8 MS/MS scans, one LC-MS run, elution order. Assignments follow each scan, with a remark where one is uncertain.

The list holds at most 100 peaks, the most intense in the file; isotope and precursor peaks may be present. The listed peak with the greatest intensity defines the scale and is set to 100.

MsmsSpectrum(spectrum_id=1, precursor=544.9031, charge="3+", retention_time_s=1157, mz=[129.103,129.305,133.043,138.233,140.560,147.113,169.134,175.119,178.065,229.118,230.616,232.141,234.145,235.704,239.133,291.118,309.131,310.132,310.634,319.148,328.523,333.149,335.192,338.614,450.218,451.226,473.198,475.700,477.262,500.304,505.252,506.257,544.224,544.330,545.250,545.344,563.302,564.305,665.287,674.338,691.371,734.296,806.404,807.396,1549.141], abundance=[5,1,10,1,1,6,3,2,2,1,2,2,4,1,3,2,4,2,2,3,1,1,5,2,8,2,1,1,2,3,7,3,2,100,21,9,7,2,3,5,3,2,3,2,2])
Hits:
1) GNHPVC[Carbamidomethyl]C[Carbamidomethyl]DQIDTSK with an M+2 precursor	high
Calculated monoisotopic mass: 1629.6875 Da
Protein: DNA, SC012 (AO090012000143, Q2UDK2)
Protein positions: 54-67
Protein's organism: Aspergillus oryzae
Measured neutral mass: 1631.687 Da (M+2 peak)
Annotated peaks: 129.103: y_1-H2O, 133.043: Imm-C(cam), 147.113: y_1, 229.118: internal ID, 234.145: y_2, 291.118: b_3-H2O, 309.131: b_3, 310.132: b_3 isotope, 333.149: b_6++, 335.192: y_3, 450.218: y_4, 451.226: y_4 isotope, 505.252: b_5, 506.257: b_5 isotope, 563.302: y_5, 564.305: y_5 isotope, 665.287: b_6, 674.338: y_6-NH3, 691.371: y_6, 734.296: b_13-NH3++, 806.404: y_7

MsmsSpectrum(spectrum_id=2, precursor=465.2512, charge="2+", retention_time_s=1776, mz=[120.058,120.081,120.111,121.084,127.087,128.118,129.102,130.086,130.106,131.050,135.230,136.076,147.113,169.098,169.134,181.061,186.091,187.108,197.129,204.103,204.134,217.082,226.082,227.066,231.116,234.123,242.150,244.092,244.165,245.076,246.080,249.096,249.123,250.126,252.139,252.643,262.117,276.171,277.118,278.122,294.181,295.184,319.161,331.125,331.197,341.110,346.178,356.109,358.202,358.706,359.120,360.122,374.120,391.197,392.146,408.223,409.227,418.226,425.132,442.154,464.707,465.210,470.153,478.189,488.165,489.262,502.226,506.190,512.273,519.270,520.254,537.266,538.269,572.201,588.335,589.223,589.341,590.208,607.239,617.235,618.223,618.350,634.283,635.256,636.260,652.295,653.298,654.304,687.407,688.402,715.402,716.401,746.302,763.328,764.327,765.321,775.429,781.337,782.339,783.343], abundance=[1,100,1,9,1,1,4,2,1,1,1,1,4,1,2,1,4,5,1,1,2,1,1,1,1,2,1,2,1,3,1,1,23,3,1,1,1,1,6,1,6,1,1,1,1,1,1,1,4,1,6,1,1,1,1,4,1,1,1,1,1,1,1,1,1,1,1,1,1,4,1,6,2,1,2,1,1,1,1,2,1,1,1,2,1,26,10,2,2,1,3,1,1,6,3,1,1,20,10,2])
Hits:
1) DVPVTVDGK	fairly high
Calculated monoisotopic mass: 928.4866 Da
Protein: DNA, SC111 (AO090701000089, Q2U9C1)
Protein positions: 391-399
Protein's organism: Aspergillus oryzae
Measured neutral mass: 928.488 Da
Annotated peaks: 129.102: y_1-H2O, 130.086: y_1-NH3, 130.106: y_1-H2O isotope, 147.113: y_1, 187.108: a_2, 204.134: y_2, 319.161: y_3, 358.202: y_7++, 358.706: y_7++ isotope, 418.226: y_4, 512.273: b_5, 519.270: y_5, 618.350: y_6, 715.402: y_7, 716.401: y_7 isotope

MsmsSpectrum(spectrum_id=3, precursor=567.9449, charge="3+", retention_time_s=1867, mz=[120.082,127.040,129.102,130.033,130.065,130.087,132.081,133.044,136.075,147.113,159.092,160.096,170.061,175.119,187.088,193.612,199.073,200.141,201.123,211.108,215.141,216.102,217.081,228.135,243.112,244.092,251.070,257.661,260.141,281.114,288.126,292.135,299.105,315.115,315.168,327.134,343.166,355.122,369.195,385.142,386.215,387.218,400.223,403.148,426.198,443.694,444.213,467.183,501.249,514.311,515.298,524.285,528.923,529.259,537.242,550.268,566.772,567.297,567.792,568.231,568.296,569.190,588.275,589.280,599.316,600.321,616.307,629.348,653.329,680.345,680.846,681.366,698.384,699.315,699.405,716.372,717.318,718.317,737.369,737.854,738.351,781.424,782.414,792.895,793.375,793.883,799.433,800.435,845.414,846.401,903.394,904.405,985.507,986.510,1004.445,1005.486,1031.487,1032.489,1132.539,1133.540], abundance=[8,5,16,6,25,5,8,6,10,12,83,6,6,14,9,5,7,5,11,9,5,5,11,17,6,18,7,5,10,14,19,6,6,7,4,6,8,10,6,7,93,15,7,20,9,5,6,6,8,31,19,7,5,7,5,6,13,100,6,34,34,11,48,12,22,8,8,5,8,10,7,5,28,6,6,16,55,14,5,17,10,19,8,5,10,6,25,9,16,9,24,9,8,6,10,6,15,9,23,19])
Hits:
1) VQN[Deamidated]GAVTWESDPNRK	high
Calculated monoisotopic mass: 1700.8118 Da
Protein: Glucoamylase (glaA, P36914)
Protein positions: 579-593
Protein's organism: Aspergillus oryzae
Measured neutral mass: 1700.813 Da
Annotated peaks: 129.102: y_1-H2O, 130.087: y_1-NH3, 147.113: y_1, 159.092: Imm-W, 160.096: Imm-W isotope, 200.141: a_2, 211.108: b_2-NH3, 228.135: b_2, 244.092: internal N[Deamidated]GA, 257.661: y_4++, 315.168: y_5++, 327.134: internal DPN, 343.166: b_3, 514.311: y_4, 616.307: y_10++, 629.348: y_5, 653.329: b_7-H2O, 680.345: y_12++, 680.846: y_12++ isotope, 716.372: y_6, 737.854: y_13++, 738.351: y_13++ isotope, 793.375: y_14-NH3++, 793.883: y_14-NH3++ isotope, 845.414: y_7, 1031.487: y_8, 1032.489: y_8 isotope, 1132.539: y_9, 1133.540: y_9 isotope

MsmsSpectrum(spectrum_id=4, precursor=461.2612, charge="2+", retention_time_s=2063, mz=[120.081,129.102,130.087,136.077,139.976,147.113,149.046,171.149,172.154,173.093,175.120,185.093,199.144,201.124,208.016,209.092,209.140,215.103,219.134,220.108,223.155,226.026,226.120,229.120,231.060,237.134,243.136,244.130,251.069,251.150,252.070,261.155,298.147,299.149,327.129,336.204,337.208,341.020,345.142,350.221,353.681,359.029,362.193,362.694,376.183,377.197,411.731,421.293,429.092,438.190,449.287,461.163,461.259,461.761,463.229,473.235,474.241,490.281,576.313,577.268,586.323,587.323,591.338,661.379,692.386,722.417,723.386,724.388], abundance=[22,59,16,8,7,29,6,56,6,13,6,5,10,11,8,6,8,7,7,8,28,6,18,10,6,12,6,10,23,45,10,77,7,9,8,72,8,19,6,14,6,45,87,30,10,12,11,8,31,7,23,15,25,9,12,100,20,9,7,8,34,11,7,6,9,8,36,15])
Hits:
1) VVHLPDNK	high
Calculated monoisotopic mass: 920.5080 Da
Protein: DNA, SC038 (AO090038000258, Q2U2Z5)
Protein positions: 90-97
Protein's organism: Aspergillus oryzae
Measured neutral mass: 920.508 Da
Annotated peaks: 129.102: y_1-H2O, 130.087: y_1-NH3, 147.113: y_1, 171.149: a_2, 172.154: a_2 isotope, 199.144: b_2, 209.140: internal VH-CO, 223.155: internal HL-CO, 237.134: internal VH, 244.130: y_2-NH3, 251.150: internal HL, 261.155: y_2, 327.129: internal PDN, 336.204: b_3, 337.208: b_3 isotope, 350.221: internal VHL, 353.681: y_6-NH3++, 362.193: y_6++, 362.694: y_6++ isotope, 376.183: y_3, 411.731: y_7++, 421.293: a_4, 449.287: b_4, 461.259: p++, 461.761: p++ isotope, 463.229: internal HLPD, 473.235: y_4, 474.241: y_4 isotope, 586.323: y_5, 587.323: y_5 isotope, 661.379: b_6, 723.386: y_6, 724.388: y_6 isotope

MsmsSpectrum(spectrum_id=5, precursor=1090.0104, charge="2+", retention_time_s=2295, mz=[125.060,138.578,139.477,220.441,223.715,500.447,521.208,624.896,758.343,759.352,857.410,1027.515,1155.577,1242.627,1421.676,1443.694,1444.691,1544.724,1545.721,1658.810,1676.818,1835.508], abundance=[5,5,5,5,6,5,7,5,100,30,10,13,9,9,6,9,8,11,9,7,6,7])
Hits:
1) ASTNM[Oxidation]ITSNSGAGLVPQDENR with an M+1 precursor	fairly high
Calculated monoisotopic mass: 2177.0019 Da
Protein: DNA, SC011 (AO090011000362, Q2U0N8)
Protein positions: 917-937
Protein's organism: Aspergillus oryzae
Measured neutral mass: 2178.006 Da (M+1 peak)
Annotated peaks: 521.208: b_5, 758.343: y_6, 759.352: y_6 isotope, 857.410: y_7, 1027.515: y_9, 1155.577: y_11, 1242.627: y_12, 1443.694: y_14, 1444.691: y_14 isotope, 1544.724: y_15, 1545.721: y_15 isotope

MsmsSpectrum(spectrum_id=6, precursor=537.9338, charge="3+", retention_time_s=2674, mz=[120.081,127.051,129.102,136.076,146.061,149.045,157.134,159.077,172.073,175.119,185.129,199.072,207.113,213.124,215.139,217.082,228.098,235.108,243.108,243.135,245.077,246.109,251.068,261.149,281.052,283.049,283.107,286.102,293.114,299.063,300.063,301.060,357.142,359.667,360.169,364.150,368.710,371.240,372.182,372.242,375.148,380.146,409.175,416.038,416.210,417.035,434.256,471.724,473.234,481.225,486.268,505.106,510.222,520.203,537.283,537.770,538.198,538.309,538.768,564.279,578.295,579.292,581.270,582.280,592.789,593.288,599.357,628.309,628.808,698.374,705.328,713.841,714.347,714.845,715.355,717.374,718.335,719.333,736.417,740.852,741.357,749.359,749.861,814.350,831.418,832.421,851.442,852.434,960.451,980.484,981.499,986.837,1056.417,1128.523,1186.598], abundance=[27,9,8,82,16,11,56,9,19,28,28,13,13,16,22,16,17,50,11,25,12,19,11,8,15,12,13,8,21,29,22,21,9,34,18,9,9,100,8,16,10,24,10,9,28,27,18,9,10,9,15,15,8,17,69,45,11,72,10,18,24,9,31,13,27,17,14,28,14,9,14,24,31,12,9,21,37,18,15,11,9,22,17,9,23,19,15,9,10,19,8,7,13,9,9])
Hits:
1) LAGNAGFEDHLDPVR with an M+1 precursor	high
Calculated monoisotopic mass: 1609.7849 Da
Protein: Probable beta-galactosidase B (lacB, Q2U6P1)
Protein positions: 837-851
Protein's organism: Aspergillus oryzae
Measured neutral mass: 1610.780 Da (M+1 peak)
Annotated peaks: 120.081: Imm-F, 157.134: a_2, 175.119: y_1, 185.129: b_2, 243.108: internal AGN, 368.710: y_6++, 371.240: y_3, 372.242: y_3 isotope, 486.268: y_4, 564.279: y_9++, 592.789: y_10++, 593.288: y_10++ isotope, 599.357: y_5, 628.309: y_11++, 628.808: y_11++ isotope, 705.328: y_13-NH3++, 713.841: y_13++, 714.347: y_13++ isotope, 714.845: y_13++ 2nd isotope, 736.417: y_6, 740.852: y_14-NH3++, 741.357: y_14-NH3++ isotope, 749.359: y_14++, 749.861: y_14++ isotope, 851.442: y_7, 980.484: y_8

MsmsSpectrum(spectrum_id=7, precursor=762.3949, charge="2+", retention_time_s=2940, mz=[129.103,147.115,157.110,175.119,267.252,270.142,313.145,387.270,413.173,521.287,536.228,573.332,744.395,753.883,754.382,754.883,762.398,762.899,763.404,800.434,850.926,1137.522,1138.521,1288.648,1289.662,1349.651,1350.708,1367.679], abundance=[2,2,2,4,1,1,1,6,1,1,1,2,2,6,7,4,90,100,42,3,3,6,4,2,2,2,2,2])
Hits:
1) RYEYIPEADVIR	medium
Measured neutral mass: 1522.775 Da
Annotated peaks: 175.119: y_1, 387.270: y_3, 573.332: y_5, 753.883: p-NH3++, 754.382: p-NH3++ isotope, 754.883: p-NH3++ 2nd isotope, 762.398: p++, 762.899: p++ isotope, 763.404: p++ 2nd isotope, 1137.522: b_9, 1138.521: b_9 isotope, 1349.651: b_11, 1367.679: y_11

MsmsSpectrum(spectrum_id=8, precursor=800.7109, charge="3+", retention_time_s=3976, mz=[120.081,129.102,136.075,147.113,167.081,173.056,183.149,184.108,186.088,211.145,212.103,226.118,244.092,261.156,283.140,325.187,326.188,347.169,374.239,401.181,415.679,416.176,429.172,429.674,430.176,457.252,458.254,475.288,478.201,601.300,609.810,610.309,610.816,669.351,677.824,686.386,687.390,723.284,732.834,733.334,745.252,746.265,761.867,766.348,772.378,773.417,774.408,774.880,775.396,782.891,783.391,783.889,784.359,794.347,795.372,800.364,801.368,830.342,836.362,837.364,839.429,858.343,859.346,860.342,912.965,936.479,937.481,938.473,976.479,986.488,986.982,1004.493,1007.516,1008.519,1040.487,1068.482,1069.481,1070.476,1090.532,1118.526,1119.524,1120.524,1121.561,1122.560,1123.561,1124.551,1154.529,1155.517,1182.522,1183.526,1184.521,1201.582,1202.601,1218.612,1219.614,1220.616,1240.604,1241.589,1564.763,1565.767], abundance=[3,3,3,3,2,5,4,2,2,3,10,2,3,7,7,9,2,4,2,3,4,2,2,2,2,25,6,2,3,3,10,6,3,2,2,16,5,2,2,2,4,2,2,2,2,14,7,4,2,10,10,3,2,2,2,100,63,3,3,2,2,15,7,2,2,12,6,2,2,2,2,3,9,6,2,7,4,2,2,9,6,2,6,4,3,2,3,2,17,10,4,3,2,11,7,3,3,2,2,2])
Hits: unidentified
Measured neutral mass: 2399.111 Da

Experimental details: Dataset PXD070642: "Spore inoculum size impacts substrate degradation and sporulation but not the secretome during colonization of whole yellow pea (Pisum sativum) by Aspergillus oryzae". Species in the dataset: Lathyrus oleraceus and Aspergillus oryzae RIB40. The study asks how spore inoculum size affects solid-state fermentation of whole yellow pea by Aspergillus oryzae, grown for 7 days. Aqueous extracts of colonized peas from different inoculum sizes were compared by secretome proteomics, alongside enzyme assays, colonization, biomass loss and sporulation. The sample: material: aqueous extract of colonized pea; time: 7 days; medium: whole yellow pea (solid-state fermentation). The sample was digested using trypsin. Acquisition was done on Orbitrap Exploris 480.